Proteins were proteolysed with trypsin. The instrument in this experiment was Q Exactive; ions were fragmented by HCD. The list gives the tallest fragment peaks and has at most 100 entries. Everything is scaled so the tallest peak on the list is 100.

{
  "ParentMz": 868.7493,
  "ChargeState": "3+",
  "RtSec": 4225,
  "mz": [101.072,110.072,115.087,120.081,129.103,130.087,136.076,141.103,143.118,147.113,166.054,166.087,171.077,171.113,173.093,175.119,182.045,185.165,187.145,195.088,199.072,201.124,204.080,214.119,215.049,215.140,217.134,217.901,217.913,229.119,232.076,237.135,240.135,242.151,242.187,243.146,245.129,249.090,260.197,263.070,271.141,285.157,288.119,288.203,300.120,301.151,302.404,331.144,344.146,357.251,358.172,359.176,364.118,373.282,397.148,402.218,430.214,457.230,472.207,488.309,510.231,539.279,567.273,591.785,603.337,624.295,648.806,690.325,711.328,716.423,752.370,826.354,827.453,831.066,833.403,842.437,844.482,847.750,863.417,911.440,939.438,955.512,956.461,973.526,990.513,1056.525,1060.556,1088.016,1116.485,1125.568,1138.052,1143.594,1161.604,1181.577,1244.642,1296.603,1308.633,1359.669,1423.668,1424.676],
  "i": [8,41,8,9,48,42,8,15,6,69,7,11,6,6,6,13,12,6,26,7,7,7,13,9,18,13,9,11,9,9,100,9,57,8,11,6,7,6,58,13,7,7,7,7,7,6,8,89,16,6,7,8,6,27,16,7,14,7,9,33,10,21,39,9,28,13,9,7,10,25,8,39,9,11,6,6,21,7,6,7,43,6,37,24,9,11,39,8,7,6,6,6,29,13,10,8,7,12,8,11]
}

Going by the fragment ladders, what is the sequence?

Precursor m/z 868.7493 at 3+ works out to 2603.226 Da neutral mass.

From a start of water plus a proton (19.018), the y ions read from the C-terminal end:
y1 147.113: +128.095 = K
y2 260.197: +113.084 = L/I
y3 373.282: +113.085 = L/I
y4 488.309: +115.027 = D
y5 603.337: +115.028 = D
y6 716.423: +113.086 = L/I
y7 844.482: +128.059 = Q
y8 973.526: +129.044 = E
y9 1060.556: +87.030 = S
y10 1161.604: +101.048 = T
y11 1308.633: +147.029 = M(+15.99)
y12 1423.668: +115.035 = D
Going from the last y ion to the whole peptide (MH+): 1180.57 = unidentified residues

The b ladder begins at 1.007 (a proton) and is read from the N-terminus:
b2 232.076: +231.069 = perhaps A + C(+57.02) (order unknown)
b3 331.144: +99.068 = V
b4 430.214: +99.070 = V
b5 567.273: +137.059 = H
b6 624.295: +57.022 = G
b7 711.328: +87.033 = S
b8 826.354: +115.026 = D
b9 939.438: +113.084 = L/I
b? 1181.577: +242.139 = perhaps E + L/I, or K + N (order unknown)
b? 1296.603: +115.026 = D

From these steps alone: <gap 231.069>VVHGSDL<gap 242.139>DM(+15.99)TSEQLDDLLK. Each L may be isoleucine.

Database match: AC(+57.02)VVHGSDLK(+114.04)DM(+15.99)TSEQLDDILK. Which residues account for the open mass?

Gap 231.069 -> AC(+57.02) (231.068)
Gap 242.139 -> K(+114.04) (242.138)
Total: 2603.221 Da calculated, 2603.226 Da from the precursor.

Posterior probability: 0.99
Matched peaks: 101.072 imm Q; 110.072 imm H; 129.103 y1-H2O; 130.087 y1-NH3; 147.113 y1; 187.145 y3 2+; 195.088 HG internal; 201.124 DL-CO internal; 204.080 a2; 229.119 DL internal; 232.076 b2; 237.135 VH internal; 242.151 QL internal; 242.187 y2-H2O; 249.090 M(+15.99)T internal; 260.197 y2; 263.070 DM(+15.99) internal; 331.144 b3; 344.146 LDD internal; 358.172 K(+114.04)D internal; 359.176 C(+57.02)VV internal; 364.118 DM(+15.99)T internal; 373.282 y3; 397.148 HGSD internal; 402.218 a4; 430.214 b4; 457.230 LDDI internal; 472.207 QLDD internal; 488.309 y4; 539.279 a5; 567.273 b5; 603.337 y5; 624.295 b6; 648.806 b11 2+; 711.328 b7; 716.423 y6; 826.354 b8; 827.453 y7-NH3; 833.403 y13 2+; 844.482 y7; 911.440 a9; 939.438 b9; 955.512 y8-H2O; 973.526 y8; 1060.556 y9; 1088.016 y18 2+; 1116.485 b19 2+; 1143.594 y10-H2O; 1161.604 y10; 1181.577 b10; 1244.642 y11-CH4SO; 1296.603 b11; 1308.633 y11; 1359.669 y12-CH4SO; 1423.668 y12; 1424.676 y12 iso1